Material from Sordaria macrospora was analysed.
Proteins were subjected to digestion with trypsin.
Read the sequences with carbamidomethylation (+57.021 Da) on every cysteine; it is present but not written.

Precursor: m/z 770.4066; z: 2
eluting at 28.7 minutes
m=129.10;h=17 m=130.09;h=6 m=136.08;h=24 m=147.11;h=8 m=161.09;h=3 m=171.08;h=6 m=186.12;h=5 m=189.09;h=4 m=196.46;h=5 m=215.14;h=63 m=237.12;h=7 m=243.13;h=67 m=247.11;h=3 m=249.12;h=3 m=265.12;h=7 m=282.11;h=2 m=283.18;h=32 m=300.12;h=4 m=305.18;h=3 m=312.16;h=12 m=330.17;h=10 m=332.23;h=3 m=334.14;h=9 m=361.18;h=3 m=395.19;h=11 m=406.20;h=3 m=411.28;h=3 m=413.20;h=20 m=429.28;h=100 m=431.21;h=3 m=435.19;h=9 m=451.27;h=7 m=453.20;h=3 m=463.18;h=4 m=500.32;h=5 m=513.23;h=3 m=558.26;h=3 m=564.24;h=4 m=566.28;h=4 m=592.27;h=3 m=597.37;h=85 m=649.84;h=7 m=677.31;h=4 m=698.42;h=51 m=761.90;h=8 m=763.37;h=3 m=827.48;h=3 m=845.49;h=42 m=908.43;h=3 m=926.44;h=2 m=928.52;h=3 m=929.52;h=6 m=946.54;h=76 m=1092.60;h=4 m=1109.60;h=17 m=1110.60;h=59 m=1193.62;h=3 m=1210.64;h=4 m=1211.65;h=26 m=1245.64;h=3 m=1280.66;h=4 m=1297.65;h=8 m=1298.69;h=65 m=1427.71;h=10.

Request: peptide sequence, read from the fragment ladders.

The uncharged mass of the precursor at m/z 770.4066 (2+) is 1538.799 Da.

Reading the y ions from the C-terminus, with water plus a proton (19.018) as the start:
y1 147.11: +128.09 = K
y3 332.23: +185.12 = tentatively G + K, order unknown
y4 429.28: +97.05 = P
y5 500.32: +71.04 = A
y6 597.37: +97.05 = P
y7 698.42: +101.05 = T
y8 845.49: +147.07 = F
y9 946.54: +101.05 = T
y10 1109.60: +163.06 = Y
y11 1210.64: +101.04 = T
Subtract the last y ion from the whole peptide (MH+): 329.17 = a gap, not read here

The b series goes from the N-terminus, and its starting value is a proton (1.007):
b2 243.13: +242.12 = tentatively E + L/I, or K + N, order unknown
b3 330.17: +87.04 = S
b4 431.21: +101.04 = T

These steps get as far as <gap 242.12>STYTFTPAP<gap 185.12>K, leaving the gaps open.

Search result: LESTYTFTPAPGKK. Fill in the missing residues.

242.12 = LE (calculated 242.127)
185.12 = GK (calculated 185.116)
Peptide mass: 1538.798 Da (calculated).

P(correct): 0.99
Fragment annotation: 147.11 [y1] | 332.23 [y3] | 429.28 [y4] | 500.32 [y5] | 597.37 [y6] | 698.42 [y7] | 845.49 [y8] | 946.54 [y9] | 1109.60 [y10] | 1210.64 [y11] | 243.13 [b2] | 330.17 [b3] | 431.21 [b4] | 129.10 [y1-H2O] | 130.09 [y1-NH3] | 827.48 [y8-H2O] | 928.52 [y9-H2O] | 1193.62 [y11-NH3] | 1280.66 [y12-NH3] | 312.16 [b3-H2O] | 413.20 [b4-H2O] | 677.31 [b6-H2O] | 215.14 [a2] | 761.90 [p-NH3²⁺] | 161.09 [int ST-CO] | 171.08 [int ST-H2O] | 186.12 [int GK] | 189.09 [int ST] | 237.12 [int TY-CO] | 247.11 [int TY-H2O] | 249.12 [int TF] | 265.12 [int TY] | 283.18 [int PGK] | 451.27 [int PAPGK] | 513.23 [int TYTF] | 136.08 [Imm-Y]